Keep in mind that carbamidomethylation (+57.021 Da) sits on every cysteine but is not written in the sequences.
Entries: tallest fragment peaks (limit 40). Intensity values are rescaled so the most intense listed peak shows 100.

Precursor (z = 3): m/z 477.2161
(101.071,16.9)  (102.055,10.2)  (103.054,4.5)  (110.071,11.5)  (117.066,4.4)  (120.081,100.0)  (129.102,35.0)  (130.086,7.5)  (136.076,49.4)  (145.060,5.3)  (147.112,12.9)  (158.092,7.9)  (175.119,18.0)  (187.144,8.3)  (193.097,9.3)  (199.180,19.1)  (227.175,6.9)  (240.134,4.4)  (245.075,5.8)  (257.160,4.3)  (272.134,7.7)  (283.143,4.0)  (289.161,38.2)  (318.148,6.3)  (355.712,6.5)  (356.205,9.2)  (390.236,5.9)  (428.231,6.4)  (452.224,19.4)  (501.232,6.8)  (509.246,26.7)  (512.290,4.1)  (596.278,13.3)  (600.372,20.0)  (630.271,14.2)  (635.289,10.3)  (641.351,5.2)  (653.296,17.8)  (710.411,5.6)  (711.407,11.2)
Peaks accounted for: 175.119 is y1 +R, 289.161 is y3 +GG, 452.224 is y4 +Y, 509.246 is y5 +G, 596.278 is y6 +S, 653.296 is y7 +G, 257.160 is b2 +KQ, 501.232 is b4 +ED, 630.271 is b5 +E, 158.092 is y1-17, 272.134 is y3-17, 635.289 is y7-18, 318.148 is y7-18(2+), 240.134 is b2-17, 120.081 is b2-18(2+), 117.066 is internal-GS-28, 145.060 is internal-GS, 245.075 is internal-ED, 101.071 is Imm-Q, 102.055 is Imm-E, 136.076 is Imm-Y
Suggested sequence: KQEDEFGSGYGGR
Posterior probability: 99%
Molecular formula: C60H88N18O23 | Mass error: -0.3 ppm | Bonds covered: 9 of 12 | Taxon: Glycine max | Residues the ladder does not order: K1-Q2, E3-D4

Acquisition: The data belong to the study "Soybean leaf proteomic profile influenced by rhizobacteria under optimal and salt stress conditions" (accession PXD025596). The origin of the sample is Glycine max. Sample details: material: leaf; setting: growth chamber, vermiculite; time: 28 days after planting. Digestion was done with trypsin. What were the spectra measured on? Q Exactive HF.